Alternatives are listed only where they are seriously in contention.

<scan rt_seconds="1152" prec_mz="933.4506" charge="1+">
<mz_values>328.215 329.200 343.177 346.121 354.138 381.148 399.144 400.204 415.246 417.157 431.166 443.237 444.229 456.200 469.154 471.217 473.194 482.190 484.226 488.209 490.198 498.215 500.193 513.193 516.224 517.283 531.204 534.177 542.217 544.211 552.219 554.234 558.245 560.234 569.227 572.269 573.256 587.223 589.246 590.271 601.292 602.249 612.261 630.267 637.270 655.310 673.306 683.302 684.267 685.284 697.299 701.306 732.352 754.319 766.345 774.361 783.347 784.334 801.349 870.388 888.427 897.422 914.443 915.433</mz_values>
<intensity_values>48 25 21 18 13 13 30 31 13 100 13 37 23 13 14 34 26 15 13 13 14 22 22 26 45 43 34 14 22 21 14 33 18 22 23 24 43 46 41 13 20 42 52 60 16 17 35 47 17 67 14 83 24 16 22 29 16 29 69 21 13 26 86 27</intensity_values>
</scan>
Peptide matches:
- SEEAVGGATL: 0.99
PTMs: none
Calculated mass: 932.4451 Da
Share of listed intensity explained: 25%
Backbone bonds with an ion: 5 of 9
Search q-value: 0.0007
From protein: Protein deacetylase HDAC6 (HDAC6, Q9UBN7)
Order not fixed by the main ion series: S1-E3, T9-L10
Peaks accounted for: {"b3": 346.121, "b4": 417.157, "b5-H2O": 498.215, "b5": 516.224, "b7-H2O": 612.261, "b7": 630.267, "a8": 673.306, "b8": 701.306, "b9-H2O": 784.334, "prec-H2O": 915.433}

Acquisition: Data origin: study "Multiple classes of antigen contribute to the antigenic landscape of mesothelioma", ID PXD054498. Source organism: Homo sapiens. The sample: material: pleural effusion cells; clinical group: epithelioid malignant pleural mesothelioma; extract: HLA class I peptides (W6/32 immunoprecipitation). These peptides were analyzed without prior protease digestion. Measurements were performed with Bruker Daltonics timsTOF series as the instrument.